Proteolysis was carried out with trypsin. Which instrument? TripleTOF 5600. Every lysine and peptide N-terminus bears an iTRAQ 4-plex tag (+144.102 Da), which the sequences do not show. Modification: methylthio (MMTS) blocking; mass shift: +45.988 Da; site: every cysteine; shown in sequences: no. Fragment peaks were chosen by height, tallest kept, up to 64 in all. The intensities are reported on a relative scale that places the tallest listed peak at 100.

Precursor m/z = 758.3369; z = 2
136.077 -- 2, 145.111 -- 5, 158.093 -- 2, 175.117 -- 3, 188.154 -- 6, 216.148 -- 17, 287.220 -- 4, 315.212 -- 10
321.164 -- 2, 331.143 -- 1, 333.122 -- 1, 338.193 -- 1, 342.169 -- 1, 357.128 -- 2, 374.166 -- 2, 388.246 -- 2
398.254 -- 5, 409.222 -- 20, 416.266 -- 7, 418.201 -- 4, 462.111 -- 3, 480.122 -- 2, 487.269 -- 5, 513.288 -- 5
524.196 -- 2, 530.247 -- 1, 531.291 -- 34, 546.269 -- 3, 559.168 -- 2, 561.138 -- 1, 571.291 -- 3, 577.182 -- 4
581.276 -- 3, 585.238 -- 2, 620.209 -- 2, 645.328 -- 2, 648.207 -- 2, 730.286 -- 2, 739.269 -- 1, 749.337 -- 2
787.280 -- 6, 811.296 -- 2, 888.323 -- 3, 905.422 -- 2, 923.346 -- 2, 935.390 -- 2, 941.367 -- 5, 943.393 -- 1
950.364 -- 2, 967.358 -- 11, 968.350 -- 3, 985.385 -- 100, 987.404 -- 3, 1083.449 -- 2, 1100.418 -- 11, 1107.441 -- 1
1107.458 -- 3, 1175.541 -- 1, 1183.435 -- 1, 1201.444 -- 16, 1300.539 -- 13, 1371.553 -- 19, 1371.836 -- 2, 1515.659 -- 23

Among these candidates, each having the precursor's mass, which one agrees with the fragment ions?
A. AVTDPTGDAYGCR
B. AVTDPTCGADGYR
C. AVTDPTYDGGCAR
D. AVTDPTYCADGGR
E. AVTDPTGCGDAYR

E

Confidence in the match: 0.99
Labelled peaks:
985.385	y9
531.291	b4
409.222	y3
216.148	b1
1201.444	y11
1300.539	y12
1100.418	y10
967.358	y9-H2O
315.212	b2
416.266	b3
787.280	y7
188.154	a1
145.111	intact tag
398.254	b3-H2O
513.288	b4-H2O
287.220	a2
968.350	y9-NH3
888.323	y8
175.117	y1
1107.458	b10
581.276	y5
136.077	Imm-Y
357.128	y6-NH3++
935.390	b8
158.093	y1-NH3
749.337	precursor-H2O++
1183.435	y11-H2O